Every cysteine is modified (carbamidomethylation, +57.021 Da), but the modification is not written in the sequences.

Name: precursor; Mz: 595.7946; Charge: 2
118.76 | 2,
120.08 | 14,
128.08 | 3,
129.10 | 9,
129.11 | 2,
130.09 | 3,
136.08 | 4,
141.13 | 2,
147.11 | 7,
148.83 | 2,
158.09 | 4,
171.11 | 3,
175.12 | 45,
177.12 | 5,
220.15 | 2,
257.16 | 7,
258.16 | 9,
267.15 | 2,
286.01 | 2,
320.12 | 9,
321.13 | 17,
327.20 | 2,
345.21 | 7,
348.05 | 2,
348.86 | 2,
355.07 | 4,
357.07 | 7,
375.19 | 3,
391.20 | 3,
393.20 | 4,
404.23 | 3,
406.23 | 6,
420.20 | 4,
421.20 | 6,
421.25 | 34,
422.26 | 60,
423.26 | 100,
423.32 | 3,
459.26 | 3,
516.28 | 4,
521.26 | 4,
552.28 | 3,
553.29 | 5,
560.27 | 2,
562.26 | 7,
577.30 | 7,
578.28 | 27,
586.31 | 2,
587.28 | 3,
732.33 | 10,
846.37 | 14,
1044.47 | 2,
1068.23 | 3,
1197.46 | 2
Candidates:
* YAREPDNPTK	highly likely, 90%
Modified residues: none | Calculated monoisotopic mass: 1189.5728 Da | Explained intensity: 13% | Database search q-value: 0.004 | Taxon: Marchantia polymorpha | Measured neutral mass: 1189.575 Da
Annotation: 147.11 y1+ +K, 345.21 y3+ +PT, 459.26 y4+ +N, 391.20 b3+ +YAR, 732.33 b6+ +EPD, 846.37 b7+ +N, 1044.47 b9+ +PT, 129.10 y1-H2O+, 130.09 y1-NH3+, 327.20 y3-H2O+, 587.28 precursor-NH3++, 129.11 R immonium, 136.08 Y immonium

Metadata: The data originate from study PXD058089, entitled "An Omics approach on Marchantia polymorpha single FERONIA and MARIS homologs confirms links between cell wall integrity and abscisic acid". Organism of origin: Marchantia polymorpha. Digest: trypsin. These are HCD spectra acquired on Q Exactive Plus.